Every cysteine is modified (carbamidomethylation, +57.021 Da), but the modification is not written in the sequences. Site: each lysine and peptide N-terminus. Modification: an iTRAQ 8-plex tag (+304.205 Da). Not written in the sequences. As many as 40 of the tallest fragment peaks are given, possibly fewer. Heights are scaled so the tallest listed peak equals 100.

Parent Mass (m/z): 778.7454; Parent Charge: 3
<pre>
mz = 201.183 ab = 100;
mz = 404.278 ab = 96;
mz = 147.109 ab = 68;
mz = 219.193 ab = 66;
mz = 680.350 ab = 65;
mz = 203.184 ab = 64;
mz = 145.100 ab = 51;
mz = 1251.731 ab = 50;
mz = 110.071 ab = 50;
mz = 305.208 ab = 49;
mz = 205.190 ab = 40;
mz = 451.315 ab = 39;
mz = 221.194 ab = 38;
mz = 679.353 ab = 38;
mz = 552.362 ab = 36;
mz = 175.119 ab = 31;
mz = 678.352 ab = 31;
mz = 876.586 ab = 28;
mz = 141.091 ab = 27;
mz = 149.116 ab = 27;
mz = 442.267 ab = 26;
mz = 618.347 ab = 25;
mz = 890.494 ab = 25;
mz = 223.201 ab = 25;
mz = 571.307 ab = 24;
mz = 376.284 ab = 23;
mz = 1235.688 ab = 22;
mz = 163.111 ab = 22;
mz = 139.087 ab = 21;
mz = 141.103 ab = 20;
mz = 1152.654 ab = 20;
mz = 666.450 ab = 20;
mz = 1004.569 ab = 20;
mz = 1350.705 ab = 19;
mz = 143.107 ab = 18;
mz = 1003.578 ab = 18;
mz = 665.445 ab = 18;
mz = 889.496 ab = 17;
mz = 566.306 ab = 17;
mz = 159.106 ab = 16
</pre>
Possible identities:
  HEWQVN(deam)GLDDIKDR (low)
Neutral mass: 2333.214 Da
Fragment ions: imm H (110.071) | y1 (175.119) | tag ion (305.208) | b1 (442.267) | b2 (571.307) | y8^2 (618.347) | y8 (1235.688) | y9 (1350.705)

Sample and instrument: Species sampled: Capra hircus. Conditions of this sample: strain: Anhui white goat; material: ovary; itraq mix: prepubertal and pubertal ovaries. The peptides result from digestion with trypsin. Run on Q Exactive HF.